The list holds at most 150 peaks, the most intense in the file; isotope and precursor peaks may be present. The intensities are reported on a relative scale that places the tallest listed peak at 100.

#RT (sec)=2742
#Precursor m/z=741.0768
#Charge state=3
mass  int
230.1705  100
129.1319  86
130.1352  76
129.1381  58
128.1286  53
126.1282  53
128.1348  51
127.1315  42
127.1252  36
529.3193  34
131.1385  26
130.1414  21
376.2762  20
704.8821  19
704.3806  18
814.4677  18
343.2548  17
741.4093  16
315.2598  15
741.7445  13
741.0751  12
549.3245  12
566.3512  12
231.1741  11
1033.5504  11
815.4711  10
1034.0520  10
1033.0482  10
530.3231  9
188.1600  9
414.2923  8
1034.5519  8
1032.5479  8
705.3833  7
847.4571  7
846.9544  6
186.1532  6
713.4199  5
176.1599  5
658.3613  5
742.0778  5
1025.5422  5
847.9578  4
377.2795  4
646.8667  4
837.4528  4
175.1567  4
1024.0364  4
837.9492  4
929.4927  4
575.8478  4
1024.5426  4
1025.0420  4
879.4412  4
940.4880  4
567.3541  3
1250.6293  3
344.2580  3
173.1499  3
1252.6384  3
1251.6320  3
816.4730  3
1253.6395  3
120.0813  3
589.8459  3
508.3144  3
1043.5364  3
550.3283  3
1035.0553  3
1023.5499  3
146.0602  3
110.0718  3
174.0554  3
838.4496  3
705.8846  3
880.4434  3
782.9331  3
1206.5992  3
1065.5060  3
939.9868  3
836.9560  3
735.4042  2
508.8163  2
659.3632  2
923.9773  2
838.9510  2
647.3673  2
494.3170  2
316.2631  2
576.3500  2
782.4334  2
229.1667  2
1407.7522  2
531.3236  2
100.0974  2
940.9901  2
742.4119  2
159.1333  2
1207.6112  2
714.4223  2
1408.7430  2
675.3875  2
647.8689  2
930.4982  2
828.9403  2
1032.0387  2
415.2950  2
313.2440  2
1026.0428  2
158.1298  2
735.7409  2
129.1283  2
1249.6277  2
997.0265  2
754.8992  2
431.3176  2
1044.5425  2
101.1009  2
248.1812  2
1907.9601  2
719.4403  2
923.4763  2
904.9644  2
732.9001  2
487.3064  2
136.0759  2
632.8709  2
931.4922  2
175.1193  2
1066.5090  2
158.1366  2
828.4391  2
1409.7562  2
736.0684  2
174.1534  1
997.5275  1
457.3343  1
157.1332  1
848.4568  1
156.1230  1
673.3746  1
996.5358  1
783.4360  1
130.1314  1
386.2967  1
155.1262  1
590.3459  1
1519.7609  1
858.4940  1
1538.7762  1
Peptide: [+229.1629]-IADEK[+229.1629]YNDTFW[+3.9949]K[+229.1629]
Confidence: 0.90
Molecular formula: C94[13C]12H160N19[15N]3O29; Calculated mass: 2220.2035 Da; Matched intensity: 83%; Protein match: Endoplasmin (Hsp90b1, P08113); Protein's organism: Mus musculus
Labelled peaks:
- 120.0813: F immonium
- 126.1282: tag reporter
- 127.1252: tag reporter
- 127.1315: tag reporter
- 128.1286: tag reporter
- 128.1348: tag reporter
- 129.1283: tag reporter
- 129.1319: tag reporter
- 129.1381: tag reporter
- 130.1314: tag reporter
- 130.1352: tag reporter
- 130.1414: tag reporter
- 131.1385: tag reporter
- 136.0759: Y immonium
- 230.1705: cleaved tag
- 231.1741: cleaved tag M+1
- 315.2598: a1
- 316.2631: a1 M+1
- 343.2548: b1
- 344.2580: b1 M+1
- 376.2762: y1
- 377.2795: y1 M+1
- 386.2967: a2
- 414.2923: b2
- 415.2950: b2 M+1
- 487.3064: int(EK[+229.1629])
- 508.3144: b5^2+
- 508.8163: b5^2+ M+1
- 529.3193: b3
- 530.3231: b3 M+1
- 531.3236: b3 M+2
- 549.3245: y2-17
- 550.3283: y2-17 M+1
- 566.3512: y2
- 567.3541: y2 M+1
- 589.8459: b6^2+
- 590.3459: b6^2+ M+1
- 646.8667: b7^2+
- 647.3673: b7^2+ M+1
- 647.8689: b7^2+ M+2
- 658.3613: b4
- 659.3632: b4 M+1
- 673.3746: int(ADEK[+229.1629])
- 704.3806: b8^2+
- 704.8821: b8^2+ M+1
- 705.3833: b8^2+ M+2
- 705.8846: b8^2+ M+3
- 713.4199: y3
- 714.4223: y3 M+1
- 735.4042: prec-17^3+
- 735.7409: prec-17^3+ M+1
- 741.0751: prec^3+
- 741.4093: prec^3+ M+1
- 741.7445: prec^3+ M+2
- 742.0778: prec^3+ M+3
- 754.8992: b9^2+
- 782.4334: y8^2+
- 782.9331: y8^2+ M+1
- 783.4360: y8^2+ M+2
- 814.4677: y4
- 815.4711: y4 M+1
- 816.4730: y4 M+2
- 828.4391: b10^2+
- 828.9403: b10^2+ M+1
- 846.9544: y9^2+
- 847.4571: y9^2+ M+1
- 847.9578: y9^2+ M+2
- 848.4568: y9^2+ M+3
- 923.4763: b11^2+
- 923.9773: b11^2+ M+1
- 929.4927: y5
- 930.4982: y5 M+1
- 939.9868: y11^2+
- 940.4880: y11^2+ M+1
- 940.9901: y11^2+ M+2
- 1043.5364: y6
- 1044.5425: y6 M+1
- 1206.5992: y7
- 1207.6112: y7 M+1
- 1407.7522: b8

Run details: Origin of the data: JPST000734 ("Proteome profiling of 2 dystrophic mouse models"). In terms of species, the sample is from Mus musculus. Conditions of this sample: strain: C57BL/6 background; material: tibialis anterior muscle; health: mixed: healthy and Duchenne muscular dystrophy models; time: 16 weeks of age; multiplexed genotypes: wild type, mdx, mdx52 (3 mice each); fraction: IEF fraction 53. Protease: trypsin. The spectra come from Q Exactive, and fragmentation was by HCD.